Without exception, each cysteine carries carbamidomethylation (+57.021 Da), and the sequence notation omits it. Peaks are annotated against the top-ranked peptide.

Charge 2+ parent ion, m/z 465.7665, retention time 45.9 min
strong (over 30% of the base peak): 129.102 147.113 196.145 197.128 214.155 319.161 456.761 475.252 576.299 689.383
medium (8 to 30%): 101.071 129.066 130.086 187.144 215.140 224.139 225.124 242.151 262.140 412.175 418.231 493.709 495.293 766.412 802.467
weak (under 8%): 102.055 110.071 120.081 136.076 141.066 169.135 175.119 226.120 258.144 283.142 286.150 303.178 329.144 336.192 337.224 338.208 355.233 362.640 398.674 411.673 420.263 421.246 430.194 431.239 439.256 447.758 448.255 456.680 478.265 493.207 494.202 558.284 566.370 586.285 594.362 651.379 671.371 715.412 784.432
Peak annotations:
* 147.113 = y1
* 262.140 = y2
* 319.161 = y3
* 418.231 = y4
* 475.252 = y5
* 576.299 = y6
* 689.383 = y7
* 802.467 = y8
* 242.151 = b2
* 355.233 = b3
* 129.102 = y1-H2O
* 130.086 = y1-NH3
* 558.284 = y6-H2O
* 671.371 = y7-H2O
* 336.192 = y7-H2O^2
* 224.139 = b2-H2O
* 225.124 = b2-NH3
* 337.224 = b3-H2O
* 338.208 = b3-NH3
* 439.256 = b4-NH3
* 495.293 = b5-H2O
* 594.362 = b6-H2O
* 651.379 = b7-H2O
* 766.412 = b8-H2O
* 101.071 = a1
* 214.155 = a2
* 456.761 = parent-H2O^2
* 187.144 = internal LT-CO
* 197.128 = internal LT-H2O
* 215.140 = internal LT
* 258.144 = internal TGV
* 329.144 = internal GVGD
Candidate peptides:
* QLLTGVGDK, 99%
Elemental formula: C40H71N11O14; Monoisotopic mass: 929.5182 Da; Precursor error: +0.3 ppm; Share of listed intensity explained: 78%; Bonds covered: 8 of 8; Observed mass: 929.518 Da

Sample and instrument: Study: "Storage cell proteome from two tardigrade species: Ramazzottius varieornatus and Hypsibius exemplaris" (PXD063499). The study covers Ramazzottius varieornatus and Hypsibius exemplaris. Two tardigrade species with different desiccation tolerance were compared by proteomics of their isolated storage cells, aiming to identify protein differences that could explain the tolerance disparity. Storage cells were isolated from starved adult animals of each species. Sample conditions: material: storage cells; treatment: starved 48 h. Protease for the digest: trypsin. Peptides were fragmented with HCD and the spectra were recorded on Orbitrap Exploris 480.